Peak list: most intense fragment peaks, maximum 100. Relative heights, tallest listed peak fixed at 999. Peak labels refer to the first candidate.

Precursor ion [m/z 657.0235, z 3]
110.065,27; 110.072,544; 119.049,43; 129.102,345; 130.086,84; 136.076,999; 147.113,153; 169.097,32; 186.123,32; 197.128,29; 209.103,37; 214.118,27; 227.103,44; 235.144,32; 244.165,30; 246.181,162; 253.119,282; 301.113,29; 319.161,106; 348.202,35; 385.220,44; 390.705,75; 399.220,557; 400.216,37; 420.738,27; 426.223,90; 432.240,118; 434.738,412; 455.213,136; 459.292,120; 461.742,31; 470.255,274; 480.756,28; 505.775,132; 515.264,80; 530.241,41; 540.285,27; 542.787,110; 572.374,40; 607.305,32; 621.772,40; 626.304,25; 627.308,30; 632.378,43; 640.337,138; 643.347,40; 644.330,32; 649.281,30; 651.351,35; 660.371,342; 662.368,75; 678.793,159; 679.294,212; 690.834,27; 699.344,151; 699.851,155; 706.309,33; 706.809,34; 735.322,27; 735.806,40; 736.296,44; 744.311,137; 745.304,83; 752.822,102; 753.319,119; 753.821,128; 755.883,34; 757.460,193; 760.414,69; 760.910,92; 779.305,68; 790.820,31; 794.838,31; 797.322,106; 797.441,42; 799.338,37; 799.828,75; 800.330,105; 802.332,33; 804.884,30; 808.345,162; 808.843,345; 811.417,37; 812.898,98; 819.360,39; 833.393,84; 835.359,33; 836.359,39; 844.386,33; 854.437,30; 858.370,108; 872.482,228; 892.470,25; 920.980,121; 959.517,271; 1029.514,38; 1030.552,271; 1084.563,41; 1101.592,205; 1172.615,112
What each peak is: y1 +K (147.11); y2 +V (246.18); y4 +NV (459.29); y5 +I (572.37); y7 +GQ (757.46); y8 +N(deam) (872.48); y9 +S (959.52); y10 +A (1030.55); y11 +A (1101.59); y12 +A (1172.62); y15++ +PLH (760.41); y17++ +YT (892.47); y18++ +G (920.98); b2 +KG (186.12); b6 (660.37); b7++ +H (399.22); b8++ +A (434.74); b9++ +A (470.26); b10++ +A (505.78); b14++ (699.34); b15++ +I (755.88); b16++ +N (812.90); y1-H2O (129.10); y1-NH3 (130.09); y11-NH3 (1084.56); y11-NH3++ (542.79); b2-NH3 (169.10); b6-NH3 (643.35); b7-NH3++ (390.71); b8-NH3++ (426.22); b9-NH3++ (461.74); b11-H2O++ (540.29); b13-H2O++ (626.30); b14-NH3++ (690.83); a6 (632.38); precursor-NH3+++ (651.35); int HA (209.10); int NV (214.12); int N(deam)GQ (301.11); int PLH (348.20); imm H (110.07); imm Y (136.08); b14++ isotope (699.85); y15++ isotope (760.91)
Match: KGYTPLHAAASN(deam)GQINVVK 99%
Modifications: deamidation on N12
Chemical formula: C87H141N25O27
Mass error: +2.9 ppm
From protein: Serine/threonine-protein phosphatase 6 regulatory ankyrin repeat subunit B (ANKRD44, Q8N8A2)
Species: Homo sapiens
Neutral mass: 1968.049 Da
Residues whose order the peaks leave open: Y3-T4, P5-L6, G13-Q14

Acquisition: Taxon: Homo sapiens. Proteins were proteolysed with trypsin. Fragmentation by HCD.